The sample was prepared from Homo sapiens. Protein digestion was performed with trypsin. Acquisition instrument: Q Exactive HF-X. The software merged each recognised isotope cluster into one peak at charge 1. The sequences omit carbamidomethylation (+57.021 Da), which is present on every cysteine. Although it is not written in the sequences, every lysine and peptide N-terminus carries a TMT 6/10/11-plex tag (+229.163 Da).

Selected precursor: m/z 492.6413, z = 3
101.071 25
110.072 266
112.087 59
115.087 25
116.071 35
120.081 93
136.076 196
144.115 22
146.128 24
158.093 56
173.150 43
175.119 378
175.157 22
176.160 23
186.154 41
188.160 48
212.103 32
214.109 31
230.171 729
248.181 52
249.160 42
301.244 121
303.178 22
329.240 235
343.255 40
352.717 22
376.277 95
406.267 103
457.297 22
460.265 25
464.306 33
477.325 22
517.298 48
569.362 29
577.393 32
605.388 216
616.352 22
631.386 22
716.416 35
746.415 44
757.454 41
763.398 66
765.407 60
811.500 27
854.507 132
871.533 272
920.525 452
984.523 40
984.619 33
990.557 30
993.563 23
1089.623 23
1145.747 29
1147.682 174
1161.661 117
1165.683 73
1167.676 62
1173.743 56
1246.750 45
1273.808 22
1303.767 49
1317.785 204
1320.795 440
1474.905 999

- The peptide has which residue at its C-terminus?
  Arginine (R).

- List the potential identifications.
    VYLPNKQR [0.99]

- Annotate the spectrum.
  Q immonium (101.071), R-NH3 immonium (112.087), Y immonium (136.076), y1-NH3 (158.093), y1 (175.119), cleaved tag (230.171), a1 (301.244), y2 (303.178), b1 (329.240), a2 (464.306), internal PNK (569.362), a3 (577.393), b3 (605.388), y4-NH3 (757.454), y5-NH3 (854.507), y5 (871.533), y6 (984.619), a6 (1145.747), y7 (1147.682), b6 (1173.743)

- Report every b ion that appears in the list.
  b1, b3 and b6.

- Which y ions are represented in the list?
  y1, y2, y5, y6 and y7.